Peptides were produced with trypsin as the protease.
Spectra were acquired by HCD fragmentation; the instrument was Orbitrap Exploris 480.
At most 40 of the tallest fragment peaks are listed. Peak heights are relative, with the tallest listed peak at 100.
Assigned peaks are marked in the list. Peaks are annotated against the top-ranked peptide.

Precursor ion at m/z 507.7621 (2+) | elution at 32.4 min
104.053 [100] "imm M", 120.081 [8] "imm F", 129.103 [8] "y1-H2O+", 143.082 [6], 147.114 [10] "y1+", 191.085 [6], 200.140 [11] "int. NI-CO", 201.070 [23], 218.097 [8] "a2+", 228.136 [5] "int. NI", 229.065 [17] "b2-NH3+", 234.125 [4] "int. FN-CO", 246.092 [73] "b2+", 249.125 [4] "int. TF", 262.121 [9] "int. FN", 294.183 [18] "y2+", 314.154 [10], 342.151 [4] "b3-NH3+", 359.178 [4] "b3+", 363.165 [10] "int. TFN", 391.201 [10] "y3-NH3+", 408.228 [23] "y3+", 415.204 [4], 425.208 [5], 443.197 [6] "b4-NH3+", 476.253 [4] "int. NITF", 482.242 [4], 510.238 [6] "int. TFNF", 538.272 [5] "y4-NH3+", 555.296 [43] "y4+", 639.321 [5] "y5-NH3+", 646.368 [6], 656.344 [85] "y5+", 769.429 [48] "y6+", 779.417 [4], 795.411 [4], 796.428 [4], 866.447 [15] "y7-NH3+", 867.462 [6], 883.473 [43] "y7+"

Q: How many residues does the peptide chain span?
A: Its length is 8 residues.

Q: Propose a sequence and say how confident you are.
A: MNITFNFK
Probability correct: 99%

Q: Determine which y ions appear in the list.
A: y1, y2, y3, y4, y5, y6 and y7.

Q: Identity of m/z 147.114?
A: The ion observed at m/z 147.114 is y1+. It represents the last residue (K), charge 1+.

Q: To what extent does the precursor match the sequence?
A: m/z (calc) = 507.7575; error = +9.1 ppm.